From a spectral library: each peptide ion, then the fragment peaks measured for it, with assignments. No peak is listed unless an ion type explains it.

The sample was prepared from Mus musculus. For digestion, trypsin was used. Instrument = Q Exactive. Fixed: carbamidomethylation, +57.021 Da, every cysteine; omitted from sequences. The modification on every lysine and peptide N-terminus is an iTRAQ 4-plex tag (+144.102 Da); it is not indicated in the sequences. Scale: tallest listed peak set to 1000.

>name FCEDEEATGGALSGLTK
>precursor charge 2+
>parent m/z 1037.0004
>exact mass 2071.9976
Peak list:
> 145.109 503 "intact tag"
> 216.098 38 "int. TGG"
> 245.076 31 "int. ED"
> 262.085 31 "int. CE-CO"
> 264.182 145 "a1"
> 287.134 55 "int. ATGG"
> 290.080 59 "int. CE"
> 291.214 672 "y1"
> 292.177 340 "b1"
> 374.120 39 "int. EDE"
> 374.252 69 "y2-H2O"
> 392.262 839 "y2"
> 405.107 87 "int. CED"
> 424.213 159 "a2"
> 452.208 228 "b2"
> 487.336 35 "y3-H2O"
> 505.346 224 "y3"
> 534.148 40 "int. CEDE"
> 544.356 42 "y4-H2O"
> 553.256 134 "a3"
> 562.368 442 "y4"
> 581.250 292 "b3"
> 631.389 103 "y5-H2O"
> 649.400 536 "y5"
> 696.278 1000 "b4"
> 744.474 32 "y6-H2O"
> 762.485 216 "y6"
> 797.325 107 "a5"
> 825.321 442 "b5"
> 833.523 83 "y7"
> 890.543 100 "y8"
> 926.368 95 "a6"
> 936.352 57 "b6-H2O"
> 947.563 239 "y9"
> 954.362 463 "b6"
> 1007.389 37 "b7-H2O"
> 1025.400 241 "b7"
> 1048.610 149 "y10"
> 1108.437 55 "b8-H2O"
> 1119.649 115 "y11"
> 1126.451 51 "b8"
> 1240.496 70 "b10"
> 1248.689 41 "y12"
> 1311.528 52 "b11"
> 1377.731 37 "y13"
Estimated probability: 99%

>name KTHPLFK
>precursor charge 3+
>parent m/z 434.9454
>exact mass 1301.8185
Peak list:
> 110.072 320 "imm. H"
> 120.081 30 "imm. F"
> 145.109 140 "intact tag"
> 183.149 347 "int. PL-CO"
> 209.157 33 "b1^2"
> 211.119 55 "int. TH-CO"
> 211.144 118 "int. PL"
> 235.119 21 "int. HP"
> 239.114 17 "int. TH"
> 250.675 15 "b2-H2O^2"
> 259.679 17 "b2^2"
> 273.204 18 "y1-H2O"
> 291.215 585 "y1"
> 324.714 44 "y4^2"
> 328.210 86 "b3^2"
> 417.306 52 "b1"
> 420.273 17 "y2-H2O"
> 438.284 1000 "y2"
> 490.359 46 "a2"
> 500.344 76 "b2-H2O"
> 518.353 39 "b2"
> 551.368 405 "y3"
> 627.419 125 "a3"
> 648.421 281 "y4"
> 655.414 79 "b3"
Estimated probability: 99%

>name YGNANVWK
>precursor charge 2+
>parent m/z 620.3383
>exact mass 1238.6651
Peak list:
> 136.076 49 "imm. Y"
> 145.108 508 "intact tag"
> 159.092 110 "imm. W"
> 280.178 66 "a1"
> 291.215 1000 "y1"
> 308.173 124 "b1"
> 451.243 66 "a3"
> 460.267 85 "y2-NH3"
> 477.294 726 "y2"
> 479.237 240 "b3"
> 522.279 62 "a4"
> 550.274 177 "b4"
> 576.363 151 "y3"
> 611.828 75 "prec-NH3^2"
> 636.323 43 "a5"
> 647.289 50 "b5-NH3"
> 664.318 477 "b5"
> 690.406 120 "y4"
> 735.394 66 "a6"
> 761.445 83 "y5"
> 763.387 198 "b6"
> 875.489 50 "y6"
> 915.482 45 "y7-NH3"
> 932.508 208 "y7"
Estimated probability: 99%

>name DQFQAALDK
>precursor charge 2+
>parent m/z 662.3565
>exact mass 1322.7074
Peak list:
> 101.071 74 "imm. Q"
> 120.081 77 "imm. F"
> 145.108 457 "intact tag"
> 260.136 248 "b1"
> 274.187 78 "y1-NH3"
> 291.215 1000 "y1"
> 388.195 214 "b2"
> 406.242 173 "y2"
> 460.253 65 "y7-NH3^2"
> 507.268 120 "a3"
> 519.327 152 "y3"
> 535.263 185 "b3"
> 590.363 158 "y4"
> 653.851 92 "prec-NH3^2"
> 772.431 98 "y6-NH3"
> 789.460 53 "y6"
> 805.399 73 "b6"
> 936.530 74 "y7"
Estimated probability: 90%

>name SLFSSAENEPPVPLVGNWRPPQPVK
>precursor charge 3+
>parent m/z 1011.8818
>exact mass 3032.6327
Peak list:
> 120.081 164 "imm. F"
> 145.109 392 "intact tag"
> 159.091 113 "imm. W"
> 167.118 127 "int. PP-CO"
> 169.134 360 "int. PV-CO"
> 183.149 383 "int. PL-CO"
> 195.113 290 "int. PP"
> 197.128 185 "int. PV"
> 204.146 221 "a1"
> 211.144 424 "int. PL"
> 226.082 194 "int. EN-H2O"
> 226.119 112 "int. PQ"
> 227.103 116 "int. EP"
> 232.141 668 "b1"
> 244.093 291 "int. EN"
> 291.215 962 "y1"
> 294.181 679 "int. PPV"
> 310.212 111 "int. VPL"
> 317.230 192 "a2"
> 323.171 136 "int. PPQ"
> 345.225 760 "b2"
> 464.299 584 "a3"
> 487.336 820 "y3"
> 492.294 848 "b3"
> 504.320 125 "int. PPVPL"
> 561.314 386 "b4-H2O"
> 579.326 400 "b4"
> 598.367 180 "y4-NH3"
> 648.348 504 "b5-H2O"
> 666.358 326 "b5"
> 712.451 130 "y5"
> 719.385 517 "b6-H2O"
> 737.396 330 "b6"
> 809.501 1000 "y6"
> 816.480 424 "y13^2"
> 866.438 605 "b7"
> 963.067 202 "y16^2"
> 965.602 152 "y7"
> 980.480 511 "b8"
> 1092.499 164 "b9-NH3"
> 1109.519 565 "b9"
> 1151.682 131 "y8"
> 1322.743 523 "y10"
> 1421.814 227 "y11"
> 1631.951 967 "y13"
Estimated probability: 99%

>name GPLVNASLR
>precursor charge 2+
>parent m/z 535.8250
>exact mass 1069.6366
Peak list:
> 112.087 94 "imm. R-NH3"
> 145.109 598 "intact tag"
> 158.092 215 "y1-NH3"
> 174.135 287 "a1"
> 175.119 642 "y1"
> 202.130 323 "b1"
> 384.273 240 "a3"
> 412.268 348 "b3"
> 446.273 83 "y4"
> 511.336 203 "b4"
> 560.315 322 "y5"
> 625.380 171 "b5"
> 659.384 455 "y6"
> 696.418 108 "b6"
> 765.437 122 "b7-H2O"
> 772.468 195 "y7"
> 783.452 123 "b7"
> 869.520 1000 "y8"
Estimated probability: 99%